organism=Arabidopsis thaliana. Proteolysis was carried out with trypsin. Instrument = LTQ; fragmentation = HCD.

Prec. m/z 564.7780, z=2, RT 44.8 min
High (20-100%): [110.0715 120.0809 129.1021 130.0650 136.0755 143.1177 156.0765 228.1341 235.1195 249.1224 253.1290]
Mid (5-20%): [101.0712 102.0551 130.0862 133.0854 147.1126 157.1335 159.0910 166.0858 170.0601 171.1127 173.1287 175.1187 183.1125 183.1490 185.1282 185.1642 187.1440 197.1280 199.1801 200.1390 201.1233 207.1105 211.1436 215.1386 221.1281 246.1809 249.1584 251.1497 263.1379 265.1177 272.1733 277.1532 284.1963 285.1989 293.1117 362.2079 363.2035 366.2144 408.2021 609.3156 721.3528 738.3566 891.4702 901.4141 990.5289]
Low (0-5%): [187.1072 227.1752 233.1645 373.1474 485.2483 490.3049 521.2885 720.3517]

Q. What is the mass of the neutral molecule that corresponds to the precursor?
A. 1127.541 Da, found by subtracting 1.00728 from the m/z and multiplying the difference by 2.

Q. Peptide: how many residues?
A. It has 10 residues.

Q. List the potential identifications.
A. GGLYEGWLPH, 0.99

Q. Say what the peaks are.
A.
156.0765	y1
253.1290	y2
366.2144	y3
609.3156	y5
738.3566	y6
901.4141	y7
228.1341	b3
235.1195	y2-H2O
720.3517	y6-H2O
200.1390	a3
373.1474	EGW internal
102.0551	immonium E
110.0715	immonium H
136.0755	immonium Y
159.0910	immonium W

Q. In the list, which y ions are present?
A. y1, y2, y3, y5, y6 and y7.

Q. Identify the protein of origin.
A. Glycerate dehydrogenase HPR, peroxisomal (HPR, Q9C9W5), residues 147 to 156 (shared; other genes: 2).

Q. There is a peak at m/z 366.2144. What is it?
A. The signal at m/z 366.2144 corresponds to y3, namely the last 3 residues (LPH), charge 1+.